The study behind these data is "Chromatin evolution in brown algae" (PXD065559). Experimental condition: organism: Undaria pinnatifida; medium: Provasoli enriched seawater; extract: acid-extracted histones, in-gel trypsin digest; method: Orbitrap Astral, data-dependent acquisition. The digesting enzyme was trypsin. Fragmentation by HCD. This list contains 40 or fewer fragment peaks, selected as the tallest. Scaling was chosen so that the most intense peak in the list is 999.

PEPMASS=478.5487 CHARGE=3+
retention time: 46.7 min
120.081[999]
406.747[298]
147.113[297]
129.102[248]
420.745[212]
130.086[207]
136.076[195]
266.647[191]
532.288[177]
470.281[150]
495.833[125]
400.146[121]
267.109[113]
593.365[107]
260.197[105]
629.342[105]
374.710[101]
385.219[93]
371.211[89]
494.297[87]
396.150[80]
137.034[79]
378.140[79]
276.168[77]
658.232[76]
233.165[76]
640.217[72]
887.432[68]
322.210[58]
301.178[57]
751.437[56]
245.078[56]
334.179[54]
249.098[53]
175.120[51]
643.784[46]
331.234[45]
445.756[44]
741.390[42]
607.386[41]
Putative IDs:
1. FLRDPFEEHED - 99%
Chemical formula: C64H88N16O22
Monoisotopic mass: 1432.6259 Da
Precursor mass error: -1.1 ppm
Intensity explained: 42%
Backbone bonds with an ion: 5 of 10
From protein: Protein PsbN (psbN, A0A0R6MC53)
Marked peaks:
immonium F	120.081
a2	233.165
y2-18	245.078
b4^2	266.647
int(EEH-18)	378.140
int(LRD)	385.219
int(EEH)	396.150
y3	400.146
b4	532.288
b5	629.342
y5-18	640.217
y10^2	643.784
y5	658.232